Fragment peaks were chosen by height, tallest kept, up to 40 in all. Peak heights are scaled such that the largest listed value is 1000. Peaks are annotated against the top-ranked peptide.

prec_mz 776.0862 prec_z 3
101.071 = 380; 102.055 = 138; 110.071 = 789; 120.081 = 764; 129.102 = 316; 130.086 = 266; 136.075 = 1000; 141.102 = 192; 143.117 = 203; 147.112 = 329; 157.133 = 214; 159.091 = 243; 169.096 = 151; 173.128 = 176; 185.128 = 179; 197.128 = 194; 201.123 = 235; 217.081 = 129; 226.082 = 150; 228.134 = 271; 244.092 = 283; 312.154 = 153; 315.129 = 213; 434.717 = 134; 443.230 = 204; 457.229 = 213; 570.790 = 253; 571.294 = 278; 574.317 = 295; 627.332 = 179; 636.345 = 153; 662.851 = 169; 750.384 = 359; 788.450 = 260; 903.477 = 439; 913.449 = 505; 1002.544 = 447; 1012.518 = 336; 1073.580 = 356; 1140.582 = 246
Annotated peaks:
m/z 147.112: y1 +K
m/z 574.317: y5
m/z 788.450: y7 +TL
m/z 903.477: y8 +D
m/z 1002.544: y9 +V
m/z 1073.580: y10 +A
m/z 185.128: b2 +LA
m/z 636.345: b6
m/z 750.384: b7 +N
m/z 913.449: b8 +Y
m/z 457.229: b8++
m/z 1012.518: b9 +V
m/z 1140.582: b10 +Q
m/z 570.790: b10++
m/z 627.332: b11++ +L
m/z 662.851: b12++ +A
m/z 129.102: y1-H2O
m/z 130.086: y1-NH3
m/z 157.133: a2
m/z 173.128: internal TV-CO
m/z 201.123: internal TV
m/z 217.081: internal DT
m/z 226.082: internal NE-H2O
m/z 228.134: internal VQ
m/z 244.092: internal NE
m/z 315.129: internal NEA
m/z 101.071: Q immonium
m/z 102.055: E immonium
m/z 110.071: H immonium
m/z 136.075: Y immonium
m/z 571.294: b10++ iso1
What it could be:
1. LANHTVNYVQLAVDTLNEAIK	99%
Elemental formula: C103H168N28O33
Mass error: +1.7 ppm
Share of listed intensity explained: 81%
Bonds covered: 12 of 20
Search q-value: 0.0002

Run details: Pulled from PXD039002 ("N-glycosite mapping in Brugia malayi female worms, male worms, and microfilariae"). The sample under study is from Brugia malayi. Worm lysis in SDS/DTT, FASP trypsin digestion, optional Fbs1-GYR N-glycopeptide enrichment, PNGase F deglycosylation in 18O water; nanoLC C18 (Aurora 25 cm) 180 min gradient, Q Exactive, top-10 stepped-energy HCD, technical triplicates. The proteins had been digested by trypsin. The mass spectrometer used was Q Exactive, with HCD as the fragmentation method.